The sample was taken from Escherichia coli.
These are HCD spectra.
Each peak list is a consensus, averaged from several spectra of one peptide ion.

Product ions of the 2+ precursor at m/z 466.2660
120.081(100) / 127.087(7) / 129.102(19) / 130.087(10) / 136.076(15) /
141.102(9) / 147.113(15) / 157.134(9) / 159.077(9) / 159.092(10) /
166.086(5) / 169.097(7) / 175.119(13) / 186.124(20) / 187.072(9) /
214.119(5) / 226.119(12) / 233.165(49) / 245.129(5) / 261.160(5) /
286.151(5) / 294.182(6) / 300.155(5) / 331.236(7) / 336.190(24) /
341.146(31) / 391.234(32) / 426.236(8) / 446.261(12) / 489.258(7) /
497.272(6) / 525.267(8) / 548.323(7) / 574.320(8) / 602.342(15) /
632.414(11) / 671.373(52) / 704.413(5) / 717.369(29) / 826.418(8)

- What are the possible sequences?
  FLPQDLAK
Assignment confidence: 99%

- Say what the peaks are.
  120.081 → F immonium
129.102 → y1-H2O
130.087 → y1-NH3
147.113 → y1
226.119 → internal-PQ
233.165 → a2
261.160 → b2
300.155 → internal-DLA
331.236 → y3
336.190 → y6^2+
341.146 → internal-PQD
446.261 → y4
525.267 → internal-PQDLA
574.320 → y5
671.373 → y6

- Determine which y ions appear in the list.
  y1, y3, y4, y5 and y6.

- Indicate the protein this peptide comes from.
  Disulfide-bond oxidoreductase YghU (yghU, Q46845), residues 132 to 139.

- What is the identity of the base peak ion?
  The ion at m/z 120.081 is F immonium, corresponding to the immonium ion of phenylalanine.